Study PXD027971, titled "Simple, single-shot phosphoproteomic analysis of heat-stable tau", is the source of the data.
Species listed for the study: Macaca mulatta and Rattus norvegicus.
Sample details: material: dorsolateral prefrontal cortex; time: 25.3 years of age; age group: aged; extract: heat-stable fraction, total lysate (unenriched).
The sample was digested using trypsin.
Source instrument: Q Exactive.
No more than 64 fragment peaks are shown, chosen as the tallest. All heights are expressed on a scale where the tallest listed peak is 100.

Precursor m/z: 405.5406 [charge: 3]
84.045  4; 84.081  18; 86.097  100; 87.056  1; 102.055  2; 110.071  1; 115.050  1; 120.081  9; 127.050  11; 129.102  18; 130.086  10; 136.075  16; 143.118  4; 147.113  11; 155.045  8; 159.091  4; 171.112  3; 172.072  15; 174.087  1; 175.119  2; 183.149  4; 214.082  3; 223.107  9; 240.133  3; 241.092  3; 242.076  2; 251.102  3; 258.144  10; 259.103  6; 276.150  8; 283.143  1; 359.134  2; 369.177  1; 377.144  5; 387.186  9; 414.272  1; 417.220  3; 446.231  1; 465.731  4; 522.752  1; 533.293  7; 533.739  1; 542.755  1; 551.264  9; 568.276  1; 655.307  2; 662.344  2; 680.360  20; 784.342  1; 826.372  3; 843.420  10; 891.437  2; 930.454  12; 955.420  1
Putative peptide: IGNSYFKEEK (confidence 0.99)
PTMs: none
Monoisotopic mass: 1213.5979 Da
Precursor error: +1.7 ppm
Share of listed intensity explained: 81%
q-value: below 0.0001
Precursor neutral mass: 1213.600 Da
Residues the ladder does not order: K7-E9
Annotation:
147.113: y1+
533.293: y4+
680.360: y5+
843.420: y6+
930.454: y7+
465.731: y7++
522.752: y8++
551.264: y9++
171.112: b2+
129.102: y1-H2O+
130.086: y1-NH3+
258.144: y2-H2O+
387.186: y3-H2O+
662.344: y5-H2O+
542.755: y9-NH3++
143.118: a2+
172.072: int GN
223.107: int SY-CO
241.092: int GNS-H2O
251.102: int SY
259.103: int GNS
568.276: int YFKE
84.045: E-H2O immonium
84.081: K-NH3 immonium
86.097: L/I immonium
87.056: N immonium
102.055: E immonium
120.081: F immonium
136.075: Y immonium